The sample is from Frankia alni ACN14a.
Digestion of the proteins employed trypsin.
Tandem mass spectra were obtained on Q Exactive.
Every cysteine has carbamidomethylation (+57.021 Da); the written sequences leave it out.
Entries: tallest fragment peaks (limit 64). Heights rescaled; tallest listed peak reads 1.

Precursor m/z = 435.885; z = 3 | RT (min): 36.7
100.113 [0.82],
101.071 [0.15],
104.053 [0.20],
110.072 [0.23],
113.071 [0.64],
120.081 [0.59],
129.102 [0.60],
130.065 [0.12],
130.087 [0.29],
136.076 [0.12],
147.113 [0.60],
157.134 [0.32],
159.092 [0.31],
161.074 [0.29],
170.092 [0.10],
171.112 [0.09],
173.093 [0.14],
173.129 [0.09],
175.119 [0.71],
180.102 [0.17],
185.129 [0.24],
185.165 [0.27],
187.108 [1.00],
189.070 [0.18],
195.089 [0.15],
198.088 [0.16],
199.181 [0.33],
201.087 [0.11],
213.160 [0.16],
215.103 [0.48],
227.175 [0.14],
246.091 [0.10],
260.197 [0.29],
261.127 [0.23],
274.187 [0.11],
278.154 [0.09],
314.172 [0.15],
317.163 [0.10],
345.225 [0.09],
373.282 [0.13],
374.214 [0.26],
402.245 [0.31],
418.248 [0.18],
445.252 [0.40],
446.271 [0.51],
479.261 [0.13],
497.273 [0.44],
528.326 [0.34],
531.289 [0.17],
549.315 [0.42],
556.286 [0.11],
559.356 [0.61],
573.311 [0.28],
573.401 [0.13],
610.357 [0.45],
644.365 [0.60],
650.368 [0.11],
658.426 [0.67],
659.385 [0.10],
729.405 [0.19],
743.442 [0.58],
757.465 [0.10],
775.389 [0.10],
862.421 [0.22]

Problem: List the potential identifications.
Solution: GMGVVSMAQAAQR
Match probability: 99%
Alternative assignments: -

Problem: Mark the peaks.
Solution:
175.119 → y1
445.252 → y4
161.074 → a2
573.311 → y5
374.214 → y3
862.421 → y8
104.053 → Imm-M
189.070 → b2
101.071 → Imm-Q
556.286 → y5-NH3
246.091 → b3
775.389 → y7
Likely co-fragmented peptide: DVVLTVAR, 2+, precursor 436.76. Ions: b2 215.103, b3 314.172, y3 345.225, y4 446.271, y5 559.356, y6 658.426